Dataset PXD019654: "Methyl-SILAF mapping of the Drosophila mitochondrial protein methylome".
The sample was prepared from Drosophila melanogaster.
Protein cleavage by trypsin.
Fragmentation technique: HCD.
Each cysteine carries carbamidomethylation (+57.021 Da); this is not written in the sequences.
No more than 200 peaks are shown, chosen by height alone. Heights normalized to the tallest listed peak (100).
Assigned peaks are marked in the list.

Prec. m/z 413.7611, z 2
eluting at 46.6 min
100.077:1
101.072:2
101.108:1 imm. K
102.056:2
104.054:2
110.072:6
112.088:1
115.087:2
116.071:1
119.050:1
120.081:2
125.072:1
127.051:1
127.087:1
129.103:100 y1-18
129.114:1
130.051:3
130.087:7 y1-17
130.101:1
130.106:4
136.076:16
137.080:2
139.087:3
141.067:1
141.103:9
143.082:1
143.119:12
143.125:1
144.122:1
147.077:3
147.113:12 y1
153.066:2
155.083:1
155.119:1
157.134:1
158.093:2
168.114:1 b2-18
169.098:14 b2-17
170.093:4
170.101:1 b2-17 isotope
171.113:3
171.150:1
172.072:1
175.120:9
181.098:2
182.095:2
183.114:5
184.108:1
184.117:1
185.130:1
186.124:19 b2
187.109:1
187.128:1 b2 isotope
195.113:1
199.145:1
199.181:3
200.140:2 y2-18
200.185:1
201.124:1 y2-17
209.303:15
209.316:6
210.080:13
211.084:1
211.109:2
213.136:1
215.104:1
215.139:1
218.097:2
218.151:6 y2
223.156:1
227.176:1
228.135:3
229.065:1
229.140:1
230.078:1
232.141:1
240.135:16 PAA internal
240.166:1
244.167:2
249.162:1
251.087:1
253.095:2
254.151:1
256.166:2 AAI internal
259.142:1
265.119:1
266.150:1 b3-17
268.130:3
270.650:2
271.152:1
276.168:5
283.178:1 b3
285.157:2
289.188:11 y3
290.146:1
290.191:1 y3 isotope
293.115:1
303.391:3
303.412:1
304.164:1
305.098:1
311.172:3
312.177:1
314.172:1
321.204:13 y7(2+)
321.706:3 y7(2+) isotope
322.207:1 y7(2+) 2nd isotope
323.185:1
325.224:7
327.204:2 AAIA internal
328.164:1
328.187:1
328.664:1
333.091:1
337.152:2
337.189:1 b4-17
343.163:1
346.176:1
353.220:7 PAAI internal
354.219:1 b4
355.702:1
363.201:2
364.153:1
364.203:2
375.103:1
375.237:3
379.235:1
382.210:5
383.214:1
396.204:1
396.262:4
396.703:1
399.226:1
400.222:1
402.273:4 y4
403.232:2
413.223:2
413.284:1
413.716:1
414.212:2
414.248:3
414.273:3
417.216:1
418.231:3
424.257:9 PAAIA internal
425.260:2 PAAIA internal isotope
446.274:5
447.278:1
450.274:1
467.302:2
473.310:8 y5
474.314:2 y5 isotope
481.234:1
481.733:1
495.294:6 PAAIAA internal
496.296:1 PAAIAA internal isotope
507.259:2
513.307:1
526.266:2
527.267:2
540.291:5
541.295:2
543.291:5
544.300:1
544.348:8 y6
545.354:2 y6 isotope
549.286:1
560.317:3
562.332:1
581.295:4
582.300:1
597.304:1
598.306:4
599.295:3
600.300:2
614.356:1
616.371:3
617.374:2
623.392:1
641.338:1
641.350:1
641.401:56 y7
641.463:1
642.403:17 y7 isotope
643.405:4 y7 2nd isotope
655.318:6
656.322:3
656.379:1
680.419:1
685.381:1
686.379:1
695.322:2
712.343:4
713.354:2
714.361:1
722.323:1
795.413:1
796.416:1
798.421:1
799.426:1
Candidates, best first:
1. GKPAAIAAK | 99%
Modified residues: none | Chemical formula: C37H67N11O10 | Monoisotopic mass: 825.5072 Da | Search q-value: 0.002 | Observed mass: 825.508 Da | Residues whose order the peaks leave open: G1-K2